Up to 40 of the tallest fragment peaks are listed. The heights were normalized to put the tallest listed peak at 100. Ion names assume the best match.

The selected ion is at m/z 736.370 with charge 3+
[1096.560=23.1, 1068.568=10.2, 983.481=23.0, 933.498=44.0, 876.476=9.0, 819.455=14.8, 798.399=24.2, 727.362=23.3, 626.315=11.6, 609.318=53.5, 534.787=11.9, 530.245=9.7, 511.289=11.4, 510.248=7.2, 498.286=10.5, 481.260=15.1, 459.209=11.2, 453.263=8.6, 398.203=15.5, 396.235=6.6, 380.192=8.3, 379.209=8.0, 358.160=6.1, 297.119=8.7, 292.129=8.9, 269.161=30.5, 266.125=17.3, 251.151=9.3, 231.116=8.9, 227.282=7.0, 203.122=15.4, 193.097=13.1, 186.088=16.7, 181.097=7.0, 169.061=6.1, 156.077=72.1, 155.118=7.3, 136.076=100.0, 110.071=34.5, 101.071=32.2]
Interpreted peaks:
mz,ion
156.077,y_1 +H
269.161,y_2 +I
398.203,y_3 +E
511.289,y_4 +I
626.315,y_5 +D
727.362,y_6 +T
798.399,y_7 +A
983.481,y_9 +GQ
231.116,b_2 +VM
481.260,b_4 +IH
609.318,b_5 +Q
819.455,b_7 +PL
876.476,b_8 +G
933.498,b_9 +G
1096.560,b_10 +Y
251.151,y_2-H2O
380.192,y_3-H2O
203.122,a_2
453.263,a_4
1068.568,a_10
186.088,int QG
266.125,int HQ
292.129,int YQ
358.160,int DIE
379.209,int IHQ
459.209,int TDIE
510.248,int MIHQ
101.071,immonium Q
110.071,immonium H
136.076,immonium Y
What it could be:
#1 VMIHQPLGGYQGQATDIEIH: confident
Chemical formula: C97H151N27O30S
Share of listed intensity explained: 88%
Backbone bonds with an ion: 15 of 19
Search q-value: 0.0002
Stretches of unproven order: V1-M2, I3-H4, P6-L7, G12-Q13

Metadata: Enzyme: trypsin. Fragmentation used: HCD.